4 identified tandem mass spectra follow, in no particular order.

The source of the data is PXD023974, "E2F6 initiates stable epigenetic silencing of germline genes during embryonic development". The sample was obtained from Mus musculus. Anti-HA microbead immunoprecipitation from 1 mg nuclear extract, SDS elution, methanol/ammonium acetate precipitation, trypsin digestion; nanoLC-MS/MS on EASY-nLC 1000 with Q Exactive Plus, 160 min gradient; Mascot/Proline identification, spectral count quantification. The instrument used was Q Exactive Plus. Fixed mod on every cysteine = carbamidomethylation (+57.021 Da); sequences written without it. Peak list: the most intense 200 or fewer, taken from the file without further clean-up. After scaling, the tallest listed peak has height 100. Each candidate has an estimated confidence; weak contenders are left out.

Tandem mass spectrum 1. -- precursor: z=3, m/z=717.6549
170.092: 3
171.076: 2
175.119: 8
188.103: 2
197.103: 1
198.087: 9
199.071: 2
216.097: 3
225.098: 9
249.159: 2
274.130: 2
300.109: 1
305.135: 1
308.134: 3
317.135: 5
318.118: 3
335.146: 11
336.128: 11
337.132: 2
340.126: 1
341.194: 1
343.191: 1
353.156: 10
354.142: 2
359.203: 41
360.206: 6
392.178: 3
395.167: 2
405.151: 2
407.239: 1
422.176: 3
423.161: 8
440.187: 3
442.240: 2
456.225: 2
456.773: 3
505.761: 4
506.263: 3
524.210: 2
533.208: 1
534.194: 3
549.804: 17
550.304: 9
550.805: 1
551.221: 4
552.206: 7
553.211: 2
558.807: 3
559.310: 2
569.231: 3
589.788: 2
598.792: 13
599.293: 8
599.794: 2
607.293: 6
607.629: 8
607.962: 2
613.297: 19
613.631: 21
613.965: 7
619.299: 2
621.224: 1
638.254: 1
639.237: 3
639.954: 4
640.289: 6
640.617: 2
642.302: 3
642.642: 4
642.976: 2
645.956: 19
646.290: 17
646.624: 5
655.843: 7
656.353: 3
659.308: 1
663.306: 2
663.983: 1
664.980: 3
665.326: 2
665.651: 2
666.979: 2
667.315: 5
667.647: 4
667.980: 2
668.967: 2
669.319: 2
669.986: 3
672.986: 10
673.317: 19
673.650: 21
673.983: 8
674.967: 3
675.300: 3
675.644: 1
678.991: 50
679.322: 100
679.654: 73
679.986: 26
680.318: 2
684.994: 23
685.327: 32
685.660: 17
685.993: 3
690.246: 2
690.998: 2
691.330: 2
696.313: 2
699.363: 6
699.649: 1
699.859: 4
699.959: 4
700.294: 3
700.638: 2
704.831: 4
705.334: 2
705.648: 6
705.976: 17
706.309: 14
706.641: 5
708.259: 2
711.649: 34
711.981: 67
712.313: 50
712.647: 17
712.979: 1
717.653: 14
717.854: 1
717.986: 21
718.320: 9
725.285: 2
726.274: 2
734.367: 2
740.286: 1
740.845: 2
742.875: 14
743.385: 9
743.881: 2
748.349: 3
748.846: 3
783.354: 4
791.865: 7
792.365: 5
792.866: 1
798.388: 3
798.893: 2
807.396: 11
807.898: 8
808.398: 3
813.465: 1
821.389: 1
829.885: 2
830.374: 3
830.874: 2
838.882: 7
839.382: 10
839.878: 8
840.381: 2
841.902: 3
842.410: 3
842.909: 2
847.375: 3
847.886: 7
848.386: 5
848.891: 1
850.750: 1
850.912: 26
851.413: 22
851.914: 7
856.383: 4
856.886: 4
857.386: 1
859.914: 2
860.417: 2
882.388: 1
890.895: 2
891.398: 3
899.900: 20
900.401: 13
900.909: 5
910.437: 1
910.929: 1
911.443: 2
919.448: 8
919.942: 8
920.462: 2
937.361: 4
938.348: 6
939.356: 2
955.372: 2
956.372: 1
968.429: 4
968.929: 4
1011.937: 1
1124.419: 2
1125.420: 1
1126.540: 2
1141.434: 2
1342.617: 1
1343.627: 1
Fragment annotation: 175.119: y1, 188.103: a2, 197.103: internal SH-CO, 198.087: b2-H2O, 199.071: b2-NH3, 216.097: b2, 225.098: internal SH, 335.146: b3-H2O, 336.128: b3-NH3, 337.132: b3-NH3 iso1, 341.194: y3-H2O, 343.191: y6-H3PO4++, 353.156: b3, 354.142: internal HSE, 359.203: y3, 360.206: y3 iso1, 392.178: y6++, 407.239: y7-H3PO4++, 422.176: b4-H2O, 423.161: b4-NH3, 440.187: b4, 442.240: y4-H3PO4, 456.225: y7++, 456.773: y8-H3PO4++, 505.761: y8++, 506.263: y8++ iso1, 549.804: y10-H3PO4++, 550.304: y10-H3PO4++ iso1, 550.805: y10-H3PO4++ iso2, 551.221: b5-H2O, 552.206: b5-NH3, 553.211: b5-NH3 iso1, 569.231: b5, 589.788: y10-H2O++, 598.792: y10++, 599.293: y10++ iso1, 599.794: y10++ iso2, 638.254: b6-H2O, 639.237: b6-NH3, 645.956: y17+++, 646.290: y17+++ iso1, 646.624: y17+++ iso2, 655.843: y12-H3PO4++, 656.353: y12-H3PO4++ iso1, 674.967: y18+++, 675.300: y18+++ iso1, 675.644: y18+++ iso2, 684.994: precursor-H3PO4+++, 685.327: precursor-H3PO4+++ iso1, 685.660: precursor-H3PO4+++ iso2, 685.993: precursor-H3PO4+++ iso3, 696.313: y5, 699.363: y13-H3PO4++, 699.859: y13-H3PO4++ iso1, 704.831: y12++, 705.334: y12++ iso1, 711.649: precursor-H2O+++, 711.981: precursor-NH3+++, 712.313: precursor-NH3+++ iso1, 712.647: precursor-NH3+++ iso2, 712.979: precursor-NH3+++ iso3, 717.653: precursor+++, 717.986: precursor+++ iso1, 718.320: precursor+++ iso2, 725.285: b7-H2O, 726.274: b7-NH3, 742.875: y14-H3PO4++, 743.385: y14-H3PO4++ iso1, 743.881: y14-H3PO4++ iso2, 748.349: y13++, 748.846: y13++ iso1, 783.354: y6, 791.865: y14++, 792.365: y14++ iso1, 792.866: y14++ iso2, 807.396: y15-H3PO4++, 807.898: y15-H3PO4++ iso1, 808.398: y15-H3PO4++ iso2, 813.465: y7-H3PO4, 847.375: y15-H2O++, 847.886: b16-H3PO4++, 848.386: b16-H3PO4++ iso1, 848.891: b16-H3PO4++ iso2, 850.912: y16-H3PO4++, 851.413: y16-H3PO4++ iso1, 851.914: y16-H3PO4++ iso2, 856.383: y15++, 856.886: y15++ iso1, 857.386: y15++ iso2, 890.895: y16-H2O++, 891.398: y16-H2O++ iso1, 899.900: y16++, 900.401: y16++ iso1, 900.909: y16++ iso2, 911.443: y7, 919.448: y17-H3PO4++, 919.942: y17-H3PO4++ iso1, 937.361: b9-H2O, 938.348: b9-NH3, 939.356: b9-NH3 iso1, 955.372: b9, 956.372: b9 iso1, 968.429: y17++, 968.929: y17++ iso1, 1011.937: y18++, 1124.419: b11-NH3, 1125.420: b11-NH3 iso1, 1141.434: b11
Peptide: QSHSESSPDGEVKSRT[Phospho]PSR 90% / QSHSESSPDGEVKS[Phospho]RTPSR 5%
The doubt is over which residue is modified.
Chemical formula: C82H136N29O37P | Calculated monoisotopic mass: 2149.9390 Da | Explained intensity: 58% | Organism: Mus musculus | Residues whose order the peaks leave open: P8-D9, G10-E11, R15-T16, P17-S18

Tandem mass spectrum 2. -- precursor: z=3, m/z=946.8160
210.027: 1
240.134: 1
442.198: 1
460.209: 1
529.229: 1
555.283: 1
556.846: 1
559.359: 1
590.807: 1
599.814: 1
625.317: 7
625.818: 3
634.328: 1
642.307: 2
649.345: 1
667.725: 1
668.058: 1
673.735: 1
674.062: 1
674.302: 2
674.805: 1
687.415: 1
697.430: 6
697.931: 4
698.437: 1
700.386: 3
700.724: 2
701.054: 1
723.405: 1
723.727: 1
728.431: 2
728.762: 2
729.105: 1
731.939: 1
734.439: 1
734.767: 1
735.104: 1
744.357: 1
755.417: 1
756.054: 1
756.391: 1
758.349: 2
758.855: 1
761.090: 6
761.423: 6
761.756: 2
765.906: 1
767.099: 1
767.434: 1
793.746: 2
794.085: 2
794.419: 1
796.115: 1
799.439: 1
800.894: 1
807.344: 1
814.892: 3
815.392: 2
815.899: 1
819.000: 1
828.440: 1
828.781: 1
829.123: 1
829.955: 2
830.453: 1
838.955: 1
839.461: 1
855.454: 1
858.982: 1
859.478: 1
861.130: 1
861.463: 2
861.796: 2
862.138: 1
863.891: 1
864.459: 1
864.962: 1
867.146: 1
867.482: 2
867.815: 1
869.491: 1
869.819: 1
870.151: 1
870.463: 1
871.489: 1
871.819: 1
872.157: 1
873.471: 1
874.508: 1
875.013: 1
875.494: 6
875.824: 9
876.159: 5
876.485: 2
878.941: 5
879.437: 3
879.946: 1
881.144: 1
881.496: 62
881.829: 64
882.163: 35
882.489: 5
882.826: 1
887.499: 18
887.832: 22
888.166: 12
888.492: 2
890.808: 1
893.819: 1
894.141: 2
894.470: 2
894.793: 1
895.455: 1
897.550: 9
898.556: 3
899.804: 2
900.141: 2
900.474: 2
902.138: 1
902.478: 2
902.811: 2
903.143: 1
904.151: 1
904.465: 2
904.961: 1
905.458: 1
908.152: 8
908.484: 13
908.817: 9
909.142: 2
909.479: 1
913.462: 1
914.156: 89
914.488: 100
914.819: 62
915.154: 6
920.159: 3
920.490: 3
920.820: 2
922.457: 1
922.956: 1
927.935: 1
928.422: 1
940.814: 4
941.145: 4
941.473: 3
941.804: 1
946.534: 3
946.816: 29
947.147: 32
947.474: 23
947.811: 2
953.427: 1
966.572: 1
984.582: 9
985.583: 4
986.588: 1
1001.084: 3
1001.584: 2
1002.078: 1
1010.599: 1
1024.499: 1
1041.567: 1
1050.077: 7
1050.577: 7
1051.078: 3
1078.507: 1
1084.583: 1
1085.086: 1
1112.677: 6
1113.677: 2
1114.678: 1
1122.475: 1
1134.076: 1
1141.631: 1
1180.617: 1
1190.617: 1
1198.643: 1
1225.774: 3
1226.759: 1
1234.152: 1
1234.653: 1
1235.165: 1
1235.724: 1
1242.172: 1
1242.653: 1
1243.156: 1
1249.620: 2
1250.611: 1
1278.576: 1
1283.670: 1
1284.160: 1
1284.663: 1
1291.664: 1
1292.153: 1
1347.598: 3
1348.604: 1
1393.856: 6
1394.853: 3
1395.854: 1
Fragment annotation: 240.134: b3-H2O, 442.198: b5-H2O, 460.209: b5, 555.283: b6-H2O, 556.846: y10++, 559.359: y5, 590.807: b11-H3PO4++, 642.307: b7-H3PO4, 674.302: b12-H3PO4++, 674.805: b12-H3PO4++ iso1, 687.415: y6, 697.430: y13++, 697.931: y13++ iso1, 698.437: y13++ iso2, 731.939: y14-H3PO4++, 758.349: b14-H3PO4++, 758.855: b14-H3PO4++ iso1, 807.344: b14++, 814.892: b15-H3PO4++, 815.392: b15-H3PO4++ iso1, 815.899: b15-H3PO4++ iso2, 858.982: y15++, 859.478: y15++ iso1, 863.891: b15++, 874.508: y16-H3PO4++, 875.013: y16-H3PO4++ iso1, 878.941: b16-H3PO4++, 879.437: b16-H3PO4++ iso1, 879.946: b16-H3PO4++ iso2, 895.455: b9-H3PO4, 897.550: y8, 898.556: y8 iso1, 914.156: precursor-H3PO4+++, 914.488: precursor-H3PO4+++ iso1, 914.819: precursor-H3PO4+++ iso2, 915.154: precursor-H3PO4+++ iso3, 922.457: b17-H3PO4++, 922.956: b17-H3PO4++ iso1, 927.935: b16++, 928.422: b16++ iso1, 940.814: precursor-H2O+++, 941.145: precursor-H2O+++ iso1, 941.473: precursor-H2O+++ iso2, 941.804: precursor-H2O+++ iso3, 946.816: precursor+++, 947.147: precursor+++ iso1, 947.474: precursor+++ iso2, 947.811: precursor+++ iso3, 966.572: y9-H2O, 984.582: y9, 985.583: y9 iso1, 986.588: y9 iso2, 1001.084: y18-H3PO4++, 1001.584: y18-H3PO4++ iso1, 1002.078: y18-H3PO4++ iso2, 1024.499: b10-H3PO4, 1041.567: y18-NH3++, 1050.077: y18++, 1050.577: y18++ iso1, 1051.078: y18++ iso2, 1084.583: y19-H3PO4++, 1085.086: y19-H3PO4++ iso1, 1112.677: y10, 1113.677: y10 iso1, 1114.678: y10 iso2, 1122.475: b10, 1180.617: b11-H3PO4, 1198.643: y21-H3PO4++, 1225.774: y11, 1226.759: y11 iso1, 1234.152: b23-H3PO4++, 1234.653: b23-H3PO4++ iso1, 1235.165: b23-H3PO4++ iso2, 1242.172: y22-H3PO4++, 1242.653: y22-H3PO4++ iso1, 1243.156: y22-H3PO4++ iso2, 1278.576: b11, 1283.670: b24-H3PO4++, 1284.160: b24-H3PO4++ iso1, 1284.663: b24-H3PO4++ iso2, 1347.598: b12-H3PO4, 1348.604: b12-H3PO4 iso1, 1393.856: y13, 1394.853: y13 iso1, 1395.854: y13 iso2
Peptide: ASVSDLS[Phospho]PRERS[Phospho]PALKSPLQSVVVR 90% / ASVS[Phospho]DLSPRERS[Phospho]PALKSPLQSVVVR 5%
The doubt is over which residue is modified.
Chemical formula: C115H202N36O43P2 | Calculated monoisotopic mass: 2837.4202 Da | Explained intensity: 55% | Organism: Mus musculus | Residues whose order the peaks leave open: A1-D5, L6-S7, P8-E10, P13-A14, P18-L19, S21-R25

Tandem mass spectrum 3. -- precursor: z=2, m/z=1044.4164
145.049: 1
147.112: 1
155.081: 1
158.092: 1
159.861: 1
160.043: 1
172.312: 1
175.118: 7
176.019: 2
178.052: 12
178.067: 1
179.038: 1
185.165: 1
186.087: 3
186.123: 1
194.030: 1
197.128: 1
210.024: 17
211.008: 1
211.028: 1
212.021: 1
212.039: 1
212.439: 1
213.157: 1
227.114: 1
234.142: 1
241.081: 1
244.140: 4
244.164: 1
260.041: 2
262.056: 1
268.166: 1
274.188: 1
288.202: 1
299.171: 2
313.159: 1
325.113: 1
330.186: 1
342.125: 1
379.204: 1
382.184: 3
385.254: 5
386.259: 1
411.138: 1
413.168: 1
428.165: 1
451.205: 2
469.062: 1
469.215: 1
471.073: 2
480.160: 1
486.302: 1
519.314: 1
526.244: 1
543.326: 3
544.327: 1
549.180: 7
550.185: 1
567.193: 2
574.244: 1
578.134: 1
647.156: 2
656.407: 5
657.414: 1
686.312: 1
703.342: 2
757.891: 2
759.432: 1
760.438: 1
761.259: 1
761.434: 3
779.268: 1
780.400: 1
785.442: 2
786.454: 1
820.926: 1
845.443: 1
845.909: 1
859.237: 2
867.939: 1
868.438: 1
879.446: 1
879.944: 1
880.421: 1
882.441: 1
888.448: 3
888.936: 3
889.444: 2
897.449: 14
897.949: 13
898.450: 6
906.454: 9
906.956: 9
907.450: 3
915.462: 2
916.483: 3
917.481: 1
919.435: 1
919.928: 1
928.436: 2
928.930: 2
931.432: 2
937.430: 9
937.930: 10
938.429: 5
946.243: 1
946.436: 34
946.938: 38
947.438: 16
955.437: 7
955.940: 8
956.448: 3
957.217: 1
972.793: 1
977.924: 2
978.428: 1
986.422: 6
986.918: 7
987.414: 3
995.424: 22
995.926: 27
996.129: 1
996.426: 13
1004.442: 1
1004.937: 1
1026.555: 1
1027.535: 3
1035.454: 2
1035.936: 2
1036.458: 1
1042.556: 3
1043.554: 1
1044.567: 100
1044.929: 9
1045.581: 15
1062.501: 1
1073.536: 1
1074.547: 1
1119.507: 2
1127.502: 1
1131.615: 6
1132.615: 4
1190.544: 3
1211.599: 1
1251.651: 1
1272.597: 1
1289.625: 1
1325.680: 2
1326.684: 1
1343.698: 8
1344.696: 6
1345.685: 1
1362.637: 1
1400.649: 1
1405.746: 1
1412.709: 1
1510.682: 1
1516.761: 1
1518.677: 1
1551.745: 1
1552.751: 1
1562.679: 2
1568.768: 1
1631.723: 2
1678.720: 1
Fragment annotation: 158.092: y1-NH3, 175.118: y1, 227.114: b2-NH3, 244.140: b2, 288.202: y2, 313.159: b3-H3PO4, 385.254: y3, 386.259: y3 iso1, 411.138: b3, 480.160: b4-H3PO4, 486.302: y4, 543.326: y5, 544.327: y5 iso1, 578.134: b4, 647.156: b5-H3PO4, 656.407: y6, 657.414: y6 iso1, 785.442: y7, 786.454: y7 iso1, 859.237: b7-H3PO4, 916.483: y8, 917.481: y8 iso1, 957.217: b7, 995.424: precursor-H3PO4++, 995.926: precursor-H3PO4++ iso1, 996.426: precursor-H3PO4++ iso2, 1131.615: y10, 1132.615: y10 iso1, 1325.680: y12-H2O, 1326.684: y12-H2O iso1, 1343.698: y12, 1344.696: y12 iso1, 1345.685: y12 iso2, 1412.709: y13-H3PO4, 1510.682: y13
Peptide: SRS[Phospho]S[Phospho]S[Phospho]PDSKMELGTPLR 85% / S[Phospho]RSS[Phospho]S[Phospho]PDSKMELGTPLR 10%
The doubt is over which residue is modified.
Chemical formula: C75H133N24O37P3S | Calculated monoisotopic mass: 2086.8197 Da | Explained intensity: 22% | Organism: Mus musculus | Residues whose order the peaks leave open: S1-R2, P6-D7, S8-K9

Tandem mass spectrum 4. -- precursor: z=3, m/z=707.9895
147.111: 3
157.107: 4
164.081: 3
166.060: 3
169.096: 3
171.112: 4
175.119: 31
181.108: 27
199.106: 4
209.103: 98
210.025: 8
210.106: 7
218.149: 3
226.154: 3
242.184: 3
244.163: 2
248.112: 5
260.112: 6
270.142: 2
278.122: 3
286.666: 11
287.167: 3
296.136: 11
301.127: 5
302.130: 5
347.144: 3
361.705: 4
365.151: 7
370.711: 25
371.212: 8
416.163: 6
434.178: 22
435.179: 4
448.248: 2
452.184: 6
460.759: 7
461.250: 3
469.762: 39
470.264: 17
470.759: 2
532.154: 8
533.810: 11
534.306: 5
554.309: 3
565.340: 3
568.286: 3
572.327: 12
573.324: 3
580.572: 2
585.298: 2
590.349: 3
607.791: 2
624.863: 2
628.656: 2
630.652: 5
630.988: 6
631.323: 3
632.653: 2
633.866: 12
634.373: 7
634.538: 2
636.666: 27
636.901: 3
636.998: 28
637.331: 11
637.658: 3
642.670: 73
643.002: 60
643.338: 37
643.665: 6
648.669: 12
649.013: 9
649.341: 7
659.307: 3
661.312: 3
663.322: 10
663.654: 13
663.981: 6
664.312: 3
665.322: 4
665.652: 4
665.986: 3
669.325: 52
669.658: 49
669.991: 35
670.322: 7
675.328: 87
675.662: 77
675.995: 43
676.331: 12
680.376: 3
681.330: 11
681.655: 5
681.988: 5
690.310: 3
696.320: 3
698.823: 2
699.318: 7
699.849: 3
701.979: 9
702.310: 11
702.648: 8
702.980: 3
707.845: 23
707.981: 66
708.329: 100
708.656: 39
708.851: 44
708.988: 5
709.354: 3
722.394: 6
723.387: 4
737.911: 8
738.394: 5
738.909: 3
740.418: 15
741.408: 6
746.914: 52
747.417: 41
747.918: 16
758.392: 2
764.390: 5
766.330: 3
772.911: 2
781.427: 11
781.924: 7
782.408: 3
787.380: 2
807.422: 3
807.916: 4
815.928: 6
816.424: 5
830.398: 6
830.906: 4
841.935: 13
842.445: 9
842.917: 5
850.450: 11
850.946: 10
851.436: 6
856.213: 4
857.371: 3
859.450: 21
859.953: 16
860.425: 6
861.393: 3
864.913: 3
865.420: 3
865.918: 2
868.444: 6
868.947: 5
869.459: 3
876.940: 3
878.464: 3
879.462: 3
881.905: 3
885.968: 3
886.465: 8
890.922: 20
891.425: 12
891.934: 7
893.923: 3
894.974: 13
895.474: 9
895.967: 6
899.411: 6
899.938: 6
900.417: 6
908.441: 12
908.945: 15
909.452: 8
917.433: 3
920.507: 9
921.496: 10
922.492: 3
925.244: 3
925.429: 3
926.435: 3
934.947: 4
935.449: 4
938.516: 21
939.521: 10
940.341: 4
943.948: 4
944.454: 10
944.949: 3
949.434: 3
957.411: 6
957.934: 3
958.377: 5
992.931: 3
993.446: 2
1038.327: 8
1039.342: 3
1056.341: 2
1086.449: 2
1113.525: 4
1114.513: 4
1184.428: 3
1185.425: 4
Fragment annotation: 157.107: y1-H2O, 169.096: internal PA, 171.112: internal PT-CO, 175.119: y1, 181.108: a2, 199.106: internal PT, 209.103: b2, 210.106: b2 iso1, 226.154: internal KP, 242.184: internal LK, 270.142: internal TPA, 278.122: b3-H2O, 286.666: y5++, 287.167: y5++ iso1, 296.136: b3, 361.705: y7-H2O++, 365.151: b4-H3PO4, 370.711: y7++, 371.212: y7++ iso1, 460.759: y9-H2O++, 461.250: y9-NH3++, 469.762: y9++, 470.264: y9++ iso1, 470.759: y9++ iso2, 532.154: b5-H3PO4, 533.810: y10++, 534.306: y10++ iso1, 554.309: y5-H2O, 572.327: y5, 573.324: y5 iso1, 590.349: y11++, 624.863: y12-H2O++, 633.866: y12++, 634.373: y12++ iso1, 675.328: precursor-H3PO4+++, 675.662: precursor-H3PO4+++ iso1, 675.995: precursor-H3PO4+++ iso2, 676.331: precursor-H3PO4+++ iso3, 701.979: precursor-H2O+++, 702.310: precursor-H2O+++ iso1, 702.648: precursor-H2O+++ iso2, 702.980: precursor-H2O+++ iso3, 707.981: precursor+++, 723.387: y7-NH3, 737.911: y14-H2O++, 738.394: y14-NH3++, 740.418: y7, 746.914: y14++, 747.417: y14++ iso1, 747.918: y14++ iso2, 781.427: y15-H3PO4++, 781.924: y15-H3PO4++ iso1, 864.913: y16-H3PO4++, 865.420: y16-H3PO4++ iso1, 865.918: y16-H3PO4++ iso2, 908.441: y17-H3PO4++, 908.945: y17-H3PO4++ iso1, 909.452: y17-H3PO4++ iso2, 920.507: y9-H2O, 921.496: y9-NH3, 922.492: y9-NH3 iso1, 925.244: b8-H2O, 925.429: b18-H3PO4++, 938.516: y9, 939.521: y9 iso1, 943.948: y18-H3PO4++, 958.377: b9-H3PO4, 1038.327: b9-H2O, 1039.342: b9-H2O iso1, 1056.341: b9, 1086.449: b10-H3PO4, 1184.428: b10, 1185.425: b10 iso1
Peptide: HASS[Phospho]S[Phospho]PESLKPTPAPGSRR 90% / HAS[Phospho]SS[Phospho]PESLKPTPAPGSRR 5%
The doubt is over which residue is modified.
Chemical formula: C82H138N28O34P2 | Calculated monoisotopic mass: 2120.9405 Da | Explained intensity: 46% | Organism: Mus musculus | Residues whose order the peaks leave open: H1-A2, P6-E7, P11-T12, P13-A14, P15-R18